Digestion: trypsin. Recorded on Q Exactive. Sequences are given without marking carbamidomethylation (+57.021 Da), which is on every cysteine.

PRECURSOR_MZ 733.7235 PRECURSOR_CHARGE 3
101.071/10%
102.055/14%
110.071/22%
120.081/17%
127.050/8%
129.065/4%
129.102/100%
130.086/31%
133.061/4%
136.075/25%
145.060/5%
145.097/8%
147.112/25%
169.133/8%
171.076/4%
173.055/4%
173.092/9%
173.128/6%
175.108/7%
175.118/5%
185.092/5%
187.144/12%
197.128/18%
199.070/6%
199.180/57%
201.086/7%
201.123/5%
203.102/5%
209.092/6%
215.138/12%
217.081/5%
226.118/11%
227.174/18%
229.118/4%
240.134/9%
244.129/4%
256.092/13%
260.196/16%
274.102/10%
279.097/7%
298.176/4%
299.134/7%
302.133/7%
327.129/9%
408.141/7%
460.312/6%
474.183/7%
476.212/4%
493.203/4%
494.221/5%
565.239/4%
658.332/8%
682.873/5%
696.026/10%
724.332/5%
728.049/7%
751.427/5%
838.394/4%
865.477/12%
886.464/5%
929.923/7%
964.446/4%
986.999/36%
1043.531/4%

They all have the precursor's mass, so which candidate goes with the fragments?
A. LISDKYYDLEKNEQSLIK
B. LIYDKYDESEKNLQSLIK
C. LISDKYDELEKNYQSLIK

LISDKYDELEKNYQSLIK, labeled C. Number of matched b and y ions: 7 for A, 7 for B and 10 for C.

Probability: 0.99
Assigned peaks: imm(Q) 101.071, imm(E) 102.055, y1-18 129.102, y1-17 130.086, imm(Y) 136.075, y1 147.112, y3^2 187.144, a2 199.180, b2 227.174, y2 260.196, internal YDE 408.141, y4 460.312, internal NYQS 493.203, internal SDKY 494.221, y16^3 658.332, y11^2 682.873, y17^3 696.026, parent-17^3 728.049, y6 751.427, y7 865.477, y16^2 986.999, y17^2 1043.531